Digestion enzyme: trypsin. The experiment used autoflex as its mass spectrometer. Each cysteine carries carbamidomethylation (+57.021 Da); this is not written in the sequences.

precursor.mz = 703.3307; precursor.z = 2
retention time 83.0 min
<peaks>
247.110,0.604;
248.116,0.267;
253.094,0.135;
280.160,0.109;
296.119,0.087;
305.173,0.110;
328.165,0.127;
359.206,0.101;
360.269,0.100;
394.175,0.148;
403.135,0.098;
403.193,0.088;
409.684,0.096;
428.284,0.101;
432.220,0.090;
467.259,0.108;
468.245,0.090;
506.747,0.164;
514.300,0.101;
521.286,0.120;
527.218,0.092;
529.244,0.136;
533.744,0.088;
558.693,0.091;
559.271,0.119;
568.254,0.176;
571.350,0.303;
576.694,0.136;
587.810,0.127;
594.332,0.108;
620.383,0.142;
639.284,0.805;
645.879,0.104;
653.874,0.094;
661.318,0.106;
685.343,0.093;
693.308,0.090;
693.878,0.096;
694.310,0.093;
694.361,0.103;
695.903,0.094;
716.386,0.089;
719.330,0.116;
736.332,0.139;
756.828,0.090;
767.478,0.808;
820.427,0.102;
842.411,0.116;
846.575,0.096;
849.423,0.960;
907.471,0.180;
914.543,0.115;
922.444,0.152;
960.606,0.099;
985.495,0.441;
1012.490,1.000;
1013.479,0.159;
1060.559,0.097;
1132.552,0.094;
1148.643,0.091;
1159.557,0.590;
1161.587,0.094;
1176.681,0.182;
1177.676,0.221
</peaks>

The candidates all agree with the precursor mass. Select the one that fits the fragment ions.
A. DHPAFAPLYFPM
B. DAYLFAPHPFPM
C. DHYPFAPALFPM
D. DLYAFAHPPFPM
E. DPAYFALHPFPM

A, DHPAFAPLYFPM.

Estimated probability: 99%
Fragment ions: y2 (247.110), b2 (253.094), y3 (394.175), b9++ (506.747), b5 (568.254), b6 (639.284), b7 (736.332), b8 (849.423), y8 (985.495), b9 (1012.490), b10 (1159.557)